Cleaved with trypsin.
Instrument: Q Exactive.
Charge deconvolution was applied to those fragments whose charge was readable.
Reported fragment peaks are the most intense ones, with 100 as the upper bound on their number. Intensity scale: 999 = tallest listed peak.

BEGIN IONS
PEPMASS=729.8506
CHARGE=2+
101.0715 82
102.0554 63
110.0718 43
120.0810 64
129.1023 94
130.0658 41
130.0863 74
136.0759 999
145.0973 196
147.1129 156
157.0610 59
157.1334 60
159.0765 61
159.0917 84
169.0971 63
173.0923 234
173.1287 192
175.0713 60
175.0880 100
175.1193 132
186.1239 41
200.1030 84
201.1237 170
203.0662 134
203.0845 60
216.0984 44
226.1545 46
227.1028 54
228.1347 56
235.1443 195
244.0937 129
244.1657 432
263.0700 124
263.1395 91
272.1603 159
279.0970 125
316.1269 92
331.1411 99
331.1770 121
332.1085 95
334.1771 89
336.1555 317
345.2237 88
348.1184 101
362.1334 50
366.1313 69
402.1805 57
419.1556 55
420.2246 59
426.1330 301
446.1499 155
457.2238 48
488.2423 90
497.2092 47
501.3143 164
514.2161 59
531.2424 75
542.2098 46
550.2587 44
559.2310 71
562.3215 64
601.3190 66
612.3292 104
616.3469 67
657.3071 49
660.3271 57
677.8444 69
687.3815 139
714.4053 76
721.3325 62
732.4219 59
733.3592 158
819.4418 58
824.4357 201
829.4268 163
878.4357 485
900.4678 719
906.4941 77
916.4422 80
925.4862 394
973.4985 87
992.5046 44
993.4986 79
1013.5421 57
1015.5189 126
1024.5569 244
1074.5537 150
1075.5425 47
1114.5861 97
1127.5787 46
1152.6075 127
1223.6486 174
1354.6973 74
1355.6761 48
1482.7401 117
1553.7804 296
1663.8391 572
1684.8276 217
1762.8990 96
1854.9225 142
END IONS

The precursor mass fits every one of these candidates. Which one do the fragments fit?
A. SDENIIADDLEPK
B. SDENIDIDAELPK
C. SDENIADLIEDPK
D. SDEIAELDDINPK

C (SDENIADLIEDPK).

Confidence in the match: 99%
Peak identities: 102.0554 is imm E, 129.1023 is y1-H2O, 130.0863 is y1-NH3, 147.1129 is y1, 175.0713 is a2, 203.0662 is b2, 226.1545 is y2-H2O, 244.1657 is y2, 332.1085 is b3, 446.1499 is b4, 488.2423 is y4, 531.2424 is a5, 542.2098 is b5-NH3, 559.2310 is b5, 601.3190 is y5, 714.4053 is y6, 721.3325 is parent-NH3²⁺, 829.4268 is y7, 900.4678 is y8, 1013.5421 is y9, 1127.5787 is y10